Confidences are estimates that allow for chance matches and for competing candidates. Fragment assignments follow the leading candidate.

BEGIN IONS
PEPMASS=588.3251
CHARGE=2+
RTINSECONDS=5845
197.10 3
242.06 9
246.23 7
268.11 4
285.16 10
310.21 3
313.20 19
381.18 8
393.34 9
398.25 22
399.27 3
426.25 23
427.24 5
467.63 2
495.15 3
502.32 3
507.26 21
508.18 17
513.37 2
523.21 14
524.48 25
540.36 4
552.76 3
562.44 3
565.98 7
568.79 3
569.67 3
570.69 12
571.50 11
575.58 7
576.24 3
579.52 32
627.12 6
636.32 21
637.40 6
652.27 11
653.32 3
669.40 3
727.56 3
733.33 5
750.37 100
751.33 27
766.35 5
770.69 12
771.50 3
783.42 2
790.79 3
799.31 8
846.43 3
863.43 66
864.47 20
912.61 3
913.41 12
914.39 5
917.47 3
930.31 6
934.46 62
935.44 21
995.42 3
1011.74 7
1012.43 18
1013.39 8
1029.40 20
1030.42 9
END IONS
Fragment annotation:
y2 246.23
y3 393.34
y4 507.26
y5 636.32
y6 750.37
y7 863.43
y8 934.46
y9²⁺ 524.48
y10²⁺ 552.76
b3 242.06
b4 313.20
b5 426.25
b6 540.36
b7 669.40
b8 783.42
b9 930.31
y6-NH3 733.33
y7-NH3 846.43
y8-NH3 917.47
b6-NH3 523.21
b7-NH3 652.27
b8-NH3 766.35
b9-NH3 913.41
b10-NH3 1012.43
a4 285.16
a5 398.25
prec-H2O²⁺ 579.52
b5 13C 427.24
y5 13C 637.40
b7-NH3 13C 653.32
y6 13C 751.33
y7 13C 864.47
b9-NH3 13C 914.39
y8 13C 935.44
b10-NH3 13C 1013.39
Putative peptide: AGIALNENFVK
Posterior probability: 99%
Modifications: none; Calculated monoisotopic mass: 1174.6346 Da; Matched intensity: 78%; Bond coverage: 9 of 10; Order not shown by the fragments: V10-K11

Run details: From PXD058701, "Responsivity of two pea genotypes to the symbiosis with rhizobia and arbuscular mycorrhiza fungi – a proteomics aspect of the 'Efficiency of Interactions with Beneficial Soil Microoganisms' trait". Sampled organism(s): Lathyrus oleraceus. Sample details: strain: k-3358 (low responsive); material: root; treatment: Rhizobium leguminosarum bv. viciae RCAM 1026 + arbuscular mycorrhizal fungi; time: 4 weeks growth; medium: non-sterile soil. Proteins were digested with trypsin. Fragmentation: CID; instrument: LTQ Orbitrap. MS2 resolution: low (0.5 m/z tolerance).